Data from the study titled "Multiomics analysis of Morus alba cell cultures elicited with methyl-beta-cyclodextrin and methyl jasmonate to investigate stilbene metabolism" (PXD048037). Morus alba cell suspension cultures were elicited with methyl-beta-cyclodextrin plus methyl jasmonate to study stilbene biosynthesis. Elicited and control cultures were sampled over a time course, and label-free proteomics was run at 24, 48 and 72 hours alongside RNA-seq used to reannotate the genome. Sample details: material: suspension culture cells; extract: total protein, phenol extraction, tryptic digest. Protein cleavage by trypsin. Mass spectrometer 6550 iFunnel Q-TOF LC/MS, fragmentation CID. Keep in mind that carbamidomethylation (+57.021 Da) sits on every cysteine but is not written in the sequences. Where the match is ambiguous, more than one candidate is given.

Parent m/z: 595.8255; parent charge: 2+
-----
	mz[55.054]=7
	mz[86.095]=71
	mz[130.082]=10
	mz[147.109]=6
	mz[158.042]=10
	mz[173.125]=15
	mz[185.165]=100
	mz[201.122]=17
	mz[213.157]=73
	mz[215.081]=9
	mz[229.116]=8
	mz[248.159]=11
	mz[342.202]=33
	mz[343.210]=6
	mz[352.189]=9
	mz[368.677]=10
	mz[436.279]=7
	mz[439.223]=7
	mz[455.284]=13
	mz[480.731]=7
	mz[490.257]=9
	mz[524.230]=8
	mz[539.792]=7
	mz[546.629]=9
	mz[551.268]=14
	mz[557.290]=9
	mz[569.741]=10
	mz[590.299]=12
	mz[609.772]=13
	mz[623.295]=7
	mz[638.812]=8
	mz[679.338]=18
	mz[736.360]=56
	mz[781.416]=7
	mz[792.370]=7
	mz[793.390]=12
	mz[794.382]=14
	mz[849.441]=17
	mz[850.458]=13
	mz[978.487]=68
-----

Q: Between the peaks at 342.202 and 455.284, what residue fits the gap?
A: It works out to 113.082, which fits leucine or isoleucine (L/I) (residue mass 113.084).

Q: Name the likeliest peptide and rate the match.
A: IVELGGPNYTK, 0.99

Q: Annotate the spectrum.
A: [(147.109, "y1 +K"), (248.159, "y2 +T"), (679.338, "y6"), (736.360, "y7 +G"), (849.441, "y8 +L"), (978.487, "y9 +E"), (213.157, "b2 +IV"), (342.202, "b3 +E"), (455.284, "b4 +L"), (185.165, "a2"), (201.122, "internal VE-28"), (229.116, "internal VE"), (86.095, "L/I immonium")]

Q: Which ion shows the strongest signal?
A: The ion a2 accounts for m/z 185.165: the first 2 residues (IV), charge 1+, minus CO.

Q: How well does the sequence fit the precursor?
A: theoretical_mz=595.8244; error=+1.8 ppm.

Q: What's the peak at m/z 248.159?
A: What appears at m/z 248.159 is y2, namely the last 2 residues (TK), charge 1+.

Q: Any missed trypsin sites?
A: Zero missed sites.